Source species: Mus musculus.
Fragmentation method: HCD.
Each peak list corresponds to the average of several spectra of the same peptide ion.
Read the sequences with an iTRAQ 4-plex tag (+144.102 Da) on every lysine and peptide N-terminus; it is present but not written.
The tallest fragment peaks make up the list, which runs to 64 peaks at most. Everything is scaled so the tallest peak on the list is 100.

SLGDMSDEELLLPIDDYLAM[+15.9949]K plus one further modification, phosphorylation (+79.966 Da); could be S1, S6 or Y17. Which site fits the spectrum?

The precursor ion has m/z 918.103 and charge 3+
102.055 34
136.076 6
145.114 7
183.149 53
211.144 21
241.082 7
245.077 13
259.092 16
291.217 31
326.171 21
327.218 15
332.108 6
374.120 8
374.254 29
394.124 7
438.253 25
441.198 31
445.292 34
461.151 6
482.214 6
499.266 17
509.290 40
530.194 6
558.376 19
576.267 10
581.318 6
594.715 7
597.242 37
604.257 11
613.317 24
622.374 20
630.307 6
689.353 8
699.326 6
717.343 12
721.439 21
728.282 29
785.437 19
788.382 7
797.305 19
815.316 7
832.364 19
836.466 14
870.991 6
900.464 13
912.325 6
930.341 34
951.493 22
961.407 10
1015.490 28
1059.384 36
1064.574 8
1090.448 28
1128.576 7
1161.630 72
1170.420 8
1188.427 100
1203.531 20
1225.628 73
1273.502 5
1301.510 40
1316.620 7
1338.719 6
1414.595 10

The observation of b3 at 482.214, b4 at 597.242 and b5 at 728.282 is consistent with S1 and inconsistent with S6. The evidence from b9 at 1188.427, y9 at 1225.628 and b10 at 1301.510 fits S1 and not Y17. Localized to S1: S[+79.9663]LGDMSDEELLLPIDDYLAM[+15.9949]K.

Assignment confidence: firm
Matched peaks:
- 291.217: y1
- 438.253: y2
- 509.290: y3
- 622.374: y4
- 785.437: y5
- 900.464: y6
- 1015.490: y7
- 1128.576: y8
- 1225.628: y9
- 613.317: y9²⁺
- 1338.719: y10
- 482.214: b3
- 597.242: b4
- 728.282: b5
- 815.316: b6
- 930.341: b7
- 1059.384: b8
- 1188.427: b9
- 1301.510: b10
- 1414.595: b11
- 374.254: y2-CH4SO
- 445.292: y3-CH4SO
- 558.376: y4-CH4SO
- 721.439: y5-CH4SO
- 836.466: y6-CH4SO
- 951.493: y7-CH4SO
- 1064.574: y8-CH4SO
- 1161.630: y9-CH4SO
- 581.318: y9-CH4SO²⁺
- 327.218: b2-H3PO4
- 499.266: b4-H3PO4
- 630.307: b5-H3PO4
- 717.343: b6-H3PO4
- 797.305: b6-H2O
- 832.364: b7-H3PO4
- 912.325: b7-H2O
- 961.407: b8-H3PO4
- 1090.448: b9-H3PO4
- 1170.420: b9-H2O
- 1203.531: b10-H3PO4
- 1316.620: b11-H3PO4
- 1273.502: a10
- 183.149: internal LP-CO
- 211.144: internal LP
- 241.082: internal EE-H2O
- 245.077: internal DE
- 259.092: internal EE
- 326.171: internal PID
- 332.108: internal SDE
- 374.120: internal DEE
- 394.124: internal DDY
- 441.198: internal PIDD
- 461.151: internal SDEE
- 604.257: internal PIDDY
- 102.055: imm E
- 136.076: imm Y